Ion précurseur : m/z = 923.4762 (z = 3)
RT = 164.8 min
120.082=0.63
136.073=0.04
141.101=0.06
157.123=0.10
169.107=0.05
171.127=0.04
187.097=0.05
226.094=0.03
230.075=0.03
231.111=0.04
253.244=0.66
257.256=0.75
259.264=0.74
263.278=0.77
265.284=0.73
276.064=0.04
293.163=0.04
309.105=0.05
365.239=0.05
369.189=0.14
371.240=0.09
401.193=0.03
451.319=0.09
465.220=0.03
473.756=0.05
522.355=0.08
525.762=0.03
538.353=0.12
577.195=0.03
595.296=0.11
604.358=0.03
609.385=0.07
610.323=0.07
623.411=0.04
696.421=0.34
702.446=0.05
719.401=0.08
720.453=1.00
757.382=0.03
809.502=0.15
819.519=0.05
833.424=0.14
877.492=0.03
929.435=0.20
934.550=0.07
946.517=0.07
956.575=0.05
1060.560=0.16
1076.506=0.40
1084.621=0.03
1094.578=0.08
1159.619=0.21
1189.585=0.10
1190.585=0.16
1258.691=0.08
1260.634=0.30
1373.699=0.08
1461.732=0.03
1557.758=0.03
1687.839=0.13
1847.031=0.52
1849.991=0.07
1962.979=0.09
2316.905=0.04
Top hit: [TMTpro]-MSSFGDFIALSDVC[Carbamidomethyl]DVPTAK[TMTpro] (99%)
Formula: C110[13C]14H196N24[15N]4O38S2
Calculated mass: 2767.4058 Da
Precursor mass error: +0.4 ppm
Intensity explained: 31%
Bond coverage: 14 of 19
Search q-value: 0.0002
Protein: Bifunctional purine biosynthesis protein ATIC (Atic, G3I1V4)
Location: 312-331
Fragment annotation:
451.319,y1+
522.355,y2+
623.411,y3+
720.453,y4+
819.519,y5+
934.550,y6+
1094.578,y7+
610.323,b3+
757.382,b4+
929.435,b6+
1076.506,b7+
1189.585,b8+
1260.634,b9+
1373.699,b10+
702.446,y4-H2O+
1557.758,b12-H2O+
120.082,Imm-F

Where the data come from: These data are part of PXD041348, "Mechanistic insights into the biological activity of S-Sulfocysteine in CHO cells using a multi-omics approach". Sample origin: Cricetulus griseus. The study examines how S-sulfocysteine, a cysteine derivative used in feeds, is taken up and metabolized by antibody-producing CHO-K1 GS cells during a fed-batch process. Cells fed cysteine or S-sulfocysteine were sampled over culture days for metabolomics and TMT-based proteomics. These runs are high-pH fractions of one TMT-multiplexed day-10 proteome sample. Recorded for this sample: run type: fraction series; strain: CHO-K1 GS; material: cells; extract: tryptic peptides, high pH reversed-phase fraction; fraction: fraction 3. The proteins underwent trypsin digestion. The mass spectrometer used for acquisition was timsTOF Pro.